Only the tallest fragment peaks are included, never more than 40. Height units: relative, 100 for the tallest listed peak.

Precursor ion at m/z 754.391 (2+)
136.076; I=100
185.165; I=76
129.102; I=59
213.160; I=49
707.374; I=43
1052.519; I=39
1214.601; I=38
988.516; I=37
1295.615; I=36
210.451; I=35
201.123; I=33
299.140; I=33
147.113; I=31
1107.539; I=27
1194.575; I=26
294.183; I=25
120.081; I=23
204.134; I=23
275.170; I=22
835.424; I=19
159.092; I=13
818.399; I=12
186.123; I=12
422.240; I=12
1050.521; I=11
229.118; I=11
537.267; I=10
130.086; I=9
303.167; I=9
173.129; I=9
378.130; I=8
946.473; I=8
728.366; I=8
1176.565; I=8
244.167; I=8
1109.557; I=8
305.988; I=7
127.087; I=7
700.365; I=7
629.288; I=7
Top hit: LVTSGSQQGLDFAGK, probability 99%
Elemental formula: C65H106N18O23; Monoisotopic mass: 1506.7678 Da; Backbone bonds with an ion: 11 of 14; From protein: Aminotransferase (CD630_36640, Q181R8); Neutral mass: 1506.767 Da
Peak labels: imm(F) 120.08, y1-H2O 129.10, y1-NH3 130.09, y1 147.11, int. VT-CO 173.13, a2 185.17, y2-H2O 186.12, int. VT 201.12, y2 204.13, b2 213.16, int. LD 229.12, y3 275.17, y4 422.24, y5 537.27, y7 707.37, y8-NH3 818.40, y8 835.42, y9-NH3 946.47, y10 1050.52, y11 1107.54, y12-H2O 1176.57, y12 1194.58, y13 1295.62

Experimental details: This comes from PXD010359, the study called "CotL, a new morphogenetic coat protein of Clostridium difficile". Sampled organism(s): Clostridioides difficile 630. Conditions of this sample: strain: 630; material: spores; extract: total spore proteins, urea 8 M. Protein cleavage by trypsin. Acquired on Q Exactive HF with HCD.